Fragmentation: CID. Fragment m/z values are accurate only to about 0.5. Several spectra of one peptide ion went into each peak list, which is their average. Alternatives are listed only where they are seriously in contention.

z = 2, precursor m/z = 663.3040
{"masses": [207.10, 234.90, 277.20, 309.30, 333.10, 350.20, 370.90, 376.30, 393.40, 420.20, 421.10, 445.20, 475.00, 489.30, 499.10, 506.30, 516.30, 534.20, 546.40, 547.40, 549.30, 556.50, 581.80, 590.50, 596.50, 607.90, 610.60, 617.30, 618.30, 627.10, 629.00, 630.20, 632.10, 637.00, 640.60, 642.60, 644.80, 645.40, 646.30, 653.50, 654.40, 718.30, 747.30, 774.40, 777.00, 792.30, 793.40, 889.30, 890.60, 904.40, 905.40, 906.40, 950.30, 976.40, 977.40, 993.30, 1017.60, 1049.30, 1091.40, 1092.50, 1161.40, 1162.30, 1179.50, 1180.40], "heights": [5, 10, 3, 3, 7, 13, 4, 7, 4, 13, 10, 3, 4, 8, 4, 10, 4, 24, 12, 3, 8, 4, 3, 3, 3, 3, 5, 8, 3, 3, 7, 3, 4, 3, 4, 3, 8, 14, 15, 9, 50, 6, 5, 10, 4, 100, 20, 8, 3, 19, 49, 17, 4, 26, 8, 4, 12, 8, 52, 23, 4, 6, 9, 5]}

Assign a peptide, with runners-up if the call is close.
YADALENESWK - 99%

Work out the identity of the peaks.
a2 207.10
y2 333.10
b3 350.20
y3 420.20
b4 421.10
b5-H2O 516.30
b5 534.20
y9++ 546.40
y4 549.30
y10++ 581.80
p-H2O++ 654.40
y6 792.30
y6 iso1 793.40
b8-NH3 889.30
y7 905.40
y8 976.40
y8 iso1 977.40
b9 993.30
y9 1091.40
y9 iso1 1092.50
b10-H2O 1161.40
b10 1179.50
b10 iso1 1180.40

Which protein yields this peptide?
Succinate dehydrogenase assembly factor 3, mitochondrial (SPBP23A10.03c, Q9P7Y2), residues 70 to 80.

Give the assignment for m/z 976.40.
The peak at m/z 976.40 comes from y8, that is, the last 8 residues (ALENESWK), charge 1+.

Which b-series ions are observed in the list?
b3, b4, b5, b9 and b10.

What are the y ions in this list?
y2, y3, y4, y6, y7, y8, y9 and y10.